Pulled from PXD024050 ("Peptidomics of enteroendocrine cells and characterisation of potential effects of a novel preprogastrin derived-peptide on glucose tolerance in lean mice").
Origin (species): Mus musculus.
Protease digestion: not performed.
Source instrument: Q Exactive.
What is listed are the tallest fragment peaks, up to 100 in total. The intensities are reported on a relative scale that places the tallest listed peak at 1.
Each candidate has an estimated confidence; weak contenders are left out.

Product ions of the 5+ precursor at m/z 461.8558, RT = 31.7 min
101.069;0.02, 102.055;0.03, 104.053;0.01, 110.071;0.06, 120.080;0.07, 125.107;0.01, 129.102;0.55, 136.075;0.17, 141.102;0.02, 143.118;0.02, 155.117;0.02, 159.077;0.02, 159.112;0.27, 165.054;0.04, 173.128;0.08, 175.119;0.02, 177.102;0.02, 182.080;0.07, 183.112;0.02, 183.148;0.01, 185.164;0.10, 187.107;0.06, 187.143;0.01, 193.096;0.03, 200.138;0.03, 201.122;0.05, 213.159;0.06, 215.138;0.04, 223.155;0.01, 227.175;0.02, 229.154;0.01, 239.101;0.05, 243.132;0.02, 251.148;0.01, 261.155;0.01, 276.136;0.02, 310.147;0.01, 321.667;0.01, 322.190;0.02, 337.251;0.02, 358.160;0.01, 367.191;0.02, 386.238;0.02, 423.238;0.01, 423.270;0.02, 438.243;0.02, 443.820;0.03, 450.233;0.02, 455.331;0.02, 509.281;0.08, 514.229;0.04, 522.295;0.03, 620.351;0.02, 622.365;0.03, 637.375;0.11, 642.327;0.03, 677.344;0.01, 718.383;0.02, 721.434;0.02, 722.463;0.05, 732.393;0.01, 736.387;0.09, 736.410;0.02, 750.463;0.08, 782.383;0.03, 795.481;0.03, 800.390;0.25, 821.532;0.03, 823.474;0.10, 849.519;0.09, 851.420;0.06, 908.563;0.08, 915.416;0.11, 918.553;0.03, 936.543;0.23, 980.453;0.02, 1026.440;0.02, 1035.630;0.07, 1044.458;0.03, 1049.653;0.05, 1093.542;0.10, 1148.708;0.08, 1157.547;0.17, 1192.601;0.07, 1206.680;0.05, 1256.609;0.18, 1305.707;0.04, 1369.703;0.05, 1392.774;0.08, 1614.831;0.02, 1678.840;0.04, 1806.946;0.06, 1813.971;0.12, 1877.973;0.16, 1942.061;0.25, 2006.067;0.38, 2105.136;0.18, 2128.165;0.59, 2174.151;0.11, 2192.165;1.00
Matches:
1) LSVKAKTAHIVLEDGTKM(ox)KGY | 0.99
Modified residues: oxidation on M18; Molecular formula: C102H173N27O31S; Calculated monoisotopic mass: 2304.2512 Da; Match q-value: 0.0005; Source protein: Carbamoyl-phosphate synthase [ammonia], mitochondrial (Cps1, Q8C196); Protein's organism: Mus musculus; Observed mass: 2304.243 Da
Assigned peaks: immonium E 102.055, immonium M 104.053, immonium H 110.071, immonium Y 136.075, internal GT 159.077, internal SV-CO 159.112, a_2 173.128, y_1 182.080, b_2-H2O 183.112, internal IV-CO 185.164, internal SV 187.107, internal KA 200.138, b_2 201.122, internal IV 213.159, internal LE-CO 215.138, internal HI-CO 223.155, y_2 239.101, internal LE 243.132, internal HI 251.148, internal KM(ox) 276.136, internal TAH 310.147, y_5(2+) 321.667, internal LED 358.160, y_3 367.191, internal SVKA 386.238, internal KTAH 438.243, y_4-CH4SO 450.233, y_4 514.229, y_5 642.327, y_7-H2O 782.383, y_7 800.390, b_16-H2O(2+) 823.474, y_8-CH4SO 851.420, y_8 915.416, b_9-H2O 918.553, y_9-H2O 1026.440, y_9 1044.458, b_10 1049.653, y_10-CH4SO 1093.542, b_11 1148.708, y_10 1157.547, y_11 1256.609, y_12-CH4SO 1305.707, y_12 1369.703, y_15 1678.840, y_16 1806.946, y_17-CH4SO 1813.971, y_17 1877.973, y_18-CH4SO 1942.061, y_18 2006.067, y_19 2105.136, y_20-CH4SO 2128.165, y_20-H2O 2174.151, y_20 2192.165